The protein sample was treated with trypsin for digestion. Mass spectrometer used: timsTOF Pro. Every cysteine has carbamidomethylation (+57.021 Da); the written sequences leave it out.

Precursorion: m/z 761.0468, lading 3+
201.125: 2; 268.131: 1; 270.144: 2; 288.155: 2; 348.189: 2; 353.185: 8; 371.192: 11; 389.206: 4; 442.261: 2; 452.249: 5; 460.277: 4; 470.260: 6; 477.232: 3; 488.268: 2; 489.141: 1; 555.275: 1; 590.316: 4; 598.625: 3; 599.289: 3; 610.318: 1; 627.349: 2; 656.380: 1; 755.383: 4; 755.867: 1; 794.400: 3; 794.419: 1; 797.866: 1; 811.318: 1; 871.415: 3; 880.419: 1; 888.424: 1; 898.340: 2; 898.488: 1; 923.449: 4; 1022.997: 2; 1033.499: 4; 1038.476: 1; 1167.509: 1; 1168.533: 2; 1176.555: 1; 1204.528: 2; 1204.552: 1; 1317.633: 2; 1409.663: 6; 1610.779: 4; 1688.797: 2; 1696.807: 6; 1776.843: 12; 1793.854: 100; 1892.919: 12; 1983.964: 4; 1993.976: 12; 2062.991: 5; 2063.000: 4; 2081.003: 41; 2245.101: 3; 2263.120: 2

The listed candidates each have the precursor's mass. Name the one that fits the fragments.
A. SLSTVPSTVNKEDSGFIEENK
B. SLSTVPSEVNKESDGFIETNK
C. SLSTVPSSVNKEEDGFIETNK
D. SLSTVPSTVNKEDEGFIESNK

Answer: D
Match counts for b and y ions: 13 for A, 10 for B, 10 for C and 17 for D.

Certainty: firm, 99%
Ions assigned: [(348.189, "y3"), (477.232, "y4"), (590.316, "y5"), (794.400, "y7"), (923.449, "y8"), (1038.476, "y9"), (1167.509, "y10"), (1409.663, "y12"), (1696.807, "y15"), (1793.854, "y16"), (1892.919, "y17"), (1993.976, "y18"), (2081.003, "y19"), (201.125, "b2"), (288.155, "b3"), (389.206, "b4"), (488.268, "b5"), (1776.843, "y16-NH3"), (888.424, "y16-H2O^2"), (2062.991, "y19-H2O"), (270.144, "b3-H2O"), (371.192, "b4-H2O"), (470.260, "b5-H2O"), (460.277, "a5"), (627.349, "int PSTVNK")]